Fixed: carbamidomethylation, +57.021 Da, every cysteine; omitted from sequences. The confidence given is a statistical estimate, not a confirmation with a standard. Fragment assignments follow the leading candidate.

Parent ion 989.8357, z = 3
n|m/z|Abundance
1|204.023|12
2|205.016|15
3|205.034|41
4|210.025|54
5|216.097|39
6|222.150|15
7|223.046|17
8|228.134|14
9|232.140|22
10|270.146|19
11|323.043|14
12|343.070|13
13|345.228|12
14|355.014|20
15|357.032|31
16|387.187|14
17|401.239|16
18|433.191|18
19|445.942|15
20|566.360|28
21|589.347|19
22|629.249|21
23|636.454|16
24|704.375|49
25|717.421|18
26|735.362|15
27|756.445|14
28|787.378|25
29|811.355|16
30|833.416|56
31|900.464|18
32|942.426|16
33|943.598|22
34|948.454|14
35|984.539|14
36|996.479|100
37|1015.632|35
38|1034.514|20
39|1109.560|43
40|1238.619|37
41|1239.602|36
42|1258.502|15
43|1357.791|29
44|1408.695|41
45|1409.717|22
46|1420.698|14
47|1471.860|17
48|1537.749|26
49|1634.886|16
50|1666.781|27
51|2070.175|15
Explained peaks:
232.140  y2 +GR
345.228  y3 +L
589.347  y5 +MI
704.375  y6 +D
833.416  y7 +E
996.479  y8 +Y
1109.560  y9 +L
1238.619  y10 +E
1408.695  y12 +GL
1537.749  y13 +E
1666.781  y14 +E
216.097  b2 +QS
629.249  b6-NH3
387.187  int KEE
Proposed peptides: {"QSTNNTSLLITKEEGLELYEDMILGR": "fairly confident"}
Mods: none
Share of listed intensity explained: 40%
Backbone bonds with an ion: 12 of 25
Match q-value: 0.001
Measured neutral mass: 2966.485 Da

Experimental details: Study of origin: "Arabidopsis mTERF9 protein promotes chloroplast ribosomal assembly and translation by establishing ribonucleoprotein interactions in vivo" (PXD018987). Taxonomy: Arabidopsis thaliana. Proteins were digested with trypsin. Which instrument? Q Exactive.